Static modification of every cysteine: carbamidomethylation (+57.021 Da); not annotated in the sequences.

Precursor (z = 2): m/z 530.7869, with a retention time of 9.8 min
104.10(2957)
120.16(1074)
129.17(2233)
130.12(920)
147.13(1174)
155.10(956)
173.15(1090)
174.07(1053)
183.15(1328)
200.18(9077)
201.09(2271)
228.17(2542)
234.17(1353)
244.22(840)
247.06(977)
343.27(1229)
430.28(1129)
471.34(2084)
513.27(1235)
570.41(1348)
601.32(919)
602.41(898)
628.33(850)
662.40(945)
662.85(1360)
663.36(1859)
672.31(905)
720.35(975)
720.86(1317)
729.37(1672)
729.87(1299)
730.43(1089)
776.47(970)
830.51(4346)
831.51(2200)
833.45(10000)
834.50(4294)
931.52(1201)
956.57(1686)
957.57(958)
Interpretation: NLGNSELVSK
Match confidence: near certain
Molecular formula: C44H77N13O17 | Monoisotopic mass: 1059.5560 Da | Precursor error: +3.0 ppm | Cleavages seen: 5 of 9 | Organism: Nitrosopumilus maritimus | Observed mass: 1059.559 Da | Order not fixed by the main ion series: N1-L2, S5-V8
Labelled peaks: y1-H2O = 129.17 | y1 = 147.13 | a2 = 200.18 | b2 = 228.17 | y2 = 234.17 | y6 = 662.40 | y7 = 776.47 | y8 = 833.45 | y8 13C = 834.50

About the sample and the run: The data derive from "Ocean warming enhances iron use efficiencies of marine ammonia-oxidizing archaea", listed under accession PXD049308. Sample species: Nitrosopumilus maritimus SCM1. The sample: strain: SCM1; material: whole cells; medium: trace metal clean medium with 1 mM ammonia. Cleavage enzyme: trypsin. Spectrometer: Orbitrap Fusion. MS2 resolution: low (0.5 m/z tolerance).